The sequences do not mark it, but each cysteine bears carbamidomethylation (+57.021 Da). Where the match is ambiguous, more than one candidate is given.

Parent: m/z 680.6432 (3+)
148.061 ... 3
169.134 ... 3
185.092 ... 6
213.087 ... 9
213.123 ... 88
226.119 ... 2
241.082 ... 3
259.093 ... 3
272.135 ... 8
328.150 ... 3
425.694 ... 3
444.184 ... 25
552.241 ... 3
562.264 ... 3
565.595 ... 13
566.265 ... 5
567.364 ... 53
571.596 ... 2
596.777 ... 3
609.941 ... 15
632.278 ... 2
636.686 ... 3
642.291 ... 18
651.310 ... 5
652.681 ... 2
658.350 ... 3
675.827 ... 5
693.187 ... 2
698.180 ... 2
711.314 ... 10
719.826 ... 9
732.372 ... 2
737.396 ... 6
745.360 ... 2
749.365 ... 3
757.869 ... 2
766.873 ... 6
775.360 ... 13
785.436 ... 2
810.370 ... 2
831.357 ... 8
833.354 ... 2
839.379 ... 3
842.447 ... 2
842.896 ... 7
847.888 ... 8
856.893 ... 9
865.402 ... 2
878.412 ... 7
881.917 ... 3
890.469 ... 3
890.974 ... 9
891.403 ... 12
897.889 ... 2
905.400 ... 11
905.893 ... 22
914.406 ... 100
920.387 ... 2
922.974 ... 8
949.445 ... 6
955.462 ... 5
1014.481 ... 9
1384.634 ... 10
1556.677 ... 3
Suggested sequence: RDGDSYRSPWSNKYDPP
P(correct): 90%
Calculated monoisotopic mass: 2038.9133 Da | Precursor error: -2.7 ppm | Matched intensity: 53% | Protein's organism: Mus musculus
Assignments: internal SP 185.092, internal DP 213.087, y_2 213.123, b_2 272.135, y_3 328.150, b_7 2+ 425.694, b_4 444.184, b_12 2+ 711.314, b_13 2+ 775.360, b_7-NH3 833.354, b_14-H2O 2+ 847.888, b_14 2+ 856.893, b_15-H2O 2+ 905.400, b_15-NH3 2+ 905.893, b_15 2+ 914.406, b_8-NH3 920.387

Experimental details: These peptides were analyzed without prior protease digestion. The instrument in this experiment was Q Exactive.